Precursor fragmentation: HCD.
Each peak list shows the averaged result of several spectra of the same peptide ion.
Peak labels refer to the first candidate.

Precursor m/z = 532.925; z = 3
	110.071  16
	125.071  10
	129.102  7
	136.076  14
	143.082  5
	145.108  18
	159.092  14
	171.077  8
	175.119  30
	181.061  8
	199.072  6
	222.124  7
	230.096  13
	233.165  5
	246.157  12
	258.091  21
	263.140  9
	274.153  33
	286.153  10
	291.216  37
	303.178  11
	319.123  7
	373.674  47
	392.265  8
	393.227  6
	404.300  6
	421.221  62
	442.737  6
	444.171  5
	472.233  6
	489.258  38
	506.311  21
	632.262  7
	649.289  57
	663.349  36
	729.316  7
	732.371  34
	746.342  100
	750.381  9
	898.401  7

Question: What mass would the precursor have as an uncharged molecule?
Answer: (m/z − 1.00728) × 3 = 1595.753 Da.

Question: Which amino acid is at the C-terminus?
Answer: Arginine, written R.

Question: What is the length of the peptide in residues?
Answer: Length: 11 residues.

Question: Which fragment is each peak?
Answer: y1 +R (175.119); y2 +Q (303.178); y3 +W (489.258); y4 +C(cam) (649.289); y5 +P (746.342); y5++ (373.674); b1 +(itraq4)-E (274.153); b2 +F (421.221); b4 +LE (663.349); b5 +S (750.381); y2-NH3 (286.153); y3-NH3 (472.233); y4-NH3 (632.262); y5-NH3 (729.316); b5-H2O (732.371); a1 (246.157); a2 (393.227); a3 (506.311); int. PC(cam)-CO (230.096); int. PC(cam) (258.091); int. PC(cam)W (444.171); W immonium (159.092); whole tag (145.108)

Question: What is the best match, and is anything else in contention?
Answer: (itraq4)-EFLESTPC(cam)WQR - near certain

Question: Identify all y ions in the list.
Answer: y1, y2, y3, y4 and y5.

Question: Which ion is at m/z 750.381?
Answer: Peak at m/z 750.381, assigned b5: the first 5 residues (EFLES), charge 1+.

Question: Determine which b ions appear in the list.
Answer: b1, b2, b4 and b5.